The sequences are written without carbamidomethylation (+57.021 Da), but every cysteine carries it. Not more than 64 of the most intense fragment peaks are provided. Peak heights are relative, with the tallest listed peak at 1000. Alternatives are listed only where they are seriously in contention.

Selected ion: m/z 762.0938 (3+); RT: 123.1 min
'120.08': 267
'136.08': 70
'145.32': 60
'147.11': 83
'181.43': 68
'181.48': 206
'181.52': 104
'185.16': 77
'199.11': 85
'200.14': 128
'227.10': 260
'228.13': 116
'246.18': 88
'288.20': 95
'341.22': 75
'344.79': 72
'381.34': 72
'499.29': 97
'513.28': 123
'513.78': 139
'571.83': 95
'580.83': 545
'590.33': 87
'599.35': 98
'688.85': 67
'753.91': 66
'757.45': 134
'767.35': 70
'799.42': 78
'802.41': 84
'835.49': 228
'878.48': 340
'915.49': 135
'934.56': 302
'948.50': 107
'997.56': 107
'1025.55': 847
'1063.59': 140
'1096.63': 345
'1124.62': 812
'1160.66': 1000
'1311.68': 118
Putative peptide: NATGPRPALFVPEVSFELLVK (0.90)
Precursor error: -1.4 ppm
Bond coverage: 8 of 20
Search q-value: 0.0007
From protein: Dynamin-1-like protein (DNM1L, O00429)
Species: Homo sapiens
Neutral mass: 2283.260 Da
Peak labels: 120.08 [immonium F]; 147.11 [y1]; 199.11 [int. PE-CO]; 227.10 [int. PE]; 246.18 [y2]; 513.28 [b10++]; 513.78 [b10++ M+1]; 571.83 [y10-H2O++]; 580.83 [y10++]; 835.49 [y7]; 878.48 [b9]; 934.56 [y8]; 997.56 [a10]; 1025.55 [b10]; 1063.59 [y9]; 1096.63 [a11]; 1124.62 [b11]; 1160.66 [y10]

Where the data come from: In terms of species, the sample is from Homo sapiens. Conditions of this sample: strain: HEK293T; material: cells; genotype: overexpression of FLAG-tagged LARS; extract: anti-FLAG affinity purification, in-gel digest of LARS band. Protease: trypsin. Data acquired on Orbitrap Eclipse.